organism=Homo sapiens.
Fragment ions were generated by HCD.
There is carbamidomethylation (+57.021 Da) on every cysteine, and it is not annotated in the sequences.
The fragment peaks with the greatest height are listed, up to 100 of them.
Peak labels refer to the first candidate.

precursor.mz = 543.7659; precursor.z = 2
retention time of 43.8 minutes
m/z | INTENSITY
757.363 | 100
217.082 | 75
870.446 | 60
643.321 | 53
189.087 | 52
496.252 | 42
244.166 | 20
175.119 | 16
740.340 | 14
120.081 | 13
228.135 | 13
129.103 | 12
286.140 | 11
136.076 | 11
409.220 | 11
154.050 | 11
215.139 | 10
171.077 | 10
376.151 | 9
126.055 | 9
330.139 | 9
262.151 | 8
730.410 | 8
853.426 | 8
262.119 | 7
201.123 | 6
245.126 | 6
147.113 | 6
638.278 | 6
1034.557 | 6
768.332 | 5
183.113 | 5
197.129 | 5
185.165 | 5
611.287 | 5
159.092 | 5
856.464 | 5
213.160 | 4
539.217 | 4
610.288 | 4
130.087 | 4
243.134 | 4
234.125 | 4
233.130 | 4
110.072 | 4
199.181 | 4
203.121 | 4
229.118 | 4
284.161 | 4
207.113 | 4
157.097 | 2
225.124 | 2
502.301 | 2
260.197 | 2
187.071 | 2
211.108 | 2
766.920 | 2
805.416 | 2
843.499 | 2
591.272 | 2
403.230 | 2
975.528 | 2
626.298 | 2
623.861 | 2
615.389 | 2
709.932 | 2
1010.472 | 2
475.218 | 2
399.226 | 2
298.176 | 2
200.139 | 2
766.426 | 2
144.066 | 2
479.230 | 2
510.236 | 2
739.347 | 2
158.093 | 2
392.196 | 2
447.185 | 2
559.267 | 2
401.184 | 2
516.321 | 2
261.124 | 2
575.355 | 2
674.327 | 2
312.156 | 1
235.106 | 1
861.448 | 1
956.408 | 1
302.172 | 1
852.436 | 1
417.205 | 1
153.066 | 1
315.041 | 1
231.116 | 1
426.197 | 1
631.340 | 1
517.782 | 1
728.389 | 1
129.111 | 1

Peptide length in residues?
Peptide length = 9 residues.

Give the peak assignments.
120.081 = imm(F), 158.093 = y(1)-NH3, 175.119 = y(1), 189.087 = a(2), 200.139 = internal-IN-CO, 207.113 = internal-FS-CO, 215.139 = internal-EI-CO, 217.082 = b(2), 225.124 = internal-EI-H2O, 228.135 = internal-IN, 234.125 = internal-NF-CO, 235.106 = internal-FS, 243.134 = internal-EI, 245.126 = y(2)-NH3, 262.119 = internal-NF, 262.151 = y(2), 302.172 = a(3), 312.156 = b(3)-H2O, 392.196 = y(3)-NH3, 409.220 = y(3), 426.197 = b(4)-H2O, 479.230 = y(4)-NH3, 496.252 = y(4), 591.272 = b(5), 626.298 = y(5)-NH3, 643.321 = y(5), 739.347 = y(6)-H2O, 740.340 = y(6)-NH3, 757.363 = y(6), 852.436 = y(7)-H2O, 853.426 = y(7)-NH3, 870.446 = y(7)

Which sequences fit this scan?
SEINFSFSR (prob. 0.99)

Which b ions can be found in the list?
b2 and b5.

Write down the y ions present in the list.
y1, y2, y3, y4, y5, y6 and y7.

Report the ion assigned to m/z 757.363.
m/z 757.363 is due to y(6), that is, the last 6 residues (NFSFSR), charge 1+.

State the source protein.
Protein phosphatase Mn(2+)-dependent 1K (PPM1K, Q8N3J5), residues 355 to 363.